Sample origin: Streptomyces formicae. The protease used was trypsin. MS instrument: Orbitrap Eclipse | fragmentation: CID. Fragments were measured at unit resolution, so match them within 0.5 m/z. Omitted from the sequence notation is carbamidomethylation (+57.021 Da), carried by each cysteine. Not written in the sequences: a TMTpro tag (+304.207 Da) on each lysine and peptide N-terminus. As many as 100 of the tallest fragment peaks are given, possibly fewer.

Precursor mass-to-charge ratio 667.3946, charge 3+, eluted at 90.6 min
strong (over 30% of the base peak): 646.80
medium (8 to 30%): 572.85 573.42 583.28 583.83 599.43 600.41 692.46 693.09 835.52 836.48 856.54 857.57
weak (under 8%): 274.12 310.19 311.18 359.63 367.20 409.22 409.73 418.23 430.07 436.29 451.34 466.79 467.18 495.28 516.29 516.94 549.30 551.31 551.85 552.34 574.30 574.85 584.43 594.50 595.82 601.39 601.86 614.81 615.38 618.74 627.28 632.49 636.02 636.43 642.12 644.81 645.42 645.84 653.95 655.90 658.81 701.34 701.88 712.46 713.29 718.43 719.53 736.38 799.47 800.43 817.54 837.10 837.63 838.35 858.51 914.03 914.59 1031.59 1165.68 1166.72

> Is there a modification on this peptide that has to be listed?
None to report.

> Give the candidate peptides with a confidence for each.
TTGATVPVLGSIPIDVR
Est. probability: 99%

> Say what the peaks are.
599.43 y5 | 712.46 y6 | 799.47 y7 | 856.54 y8 | 1165.68 y11 | 583.28 y11++ | 835.52 b6 | 1031.59 b8 | 516.29 b8++ | 572.85 b9++ | 644.81 b11++ | 718.43 b5-H2O | 636.02 b11-H2O++ | 692.46 b12-H2O++ | 600.41 y5 13C | 713.29 y6 13C | 719.53 b5-H2O 13C | 836.48 b6 13C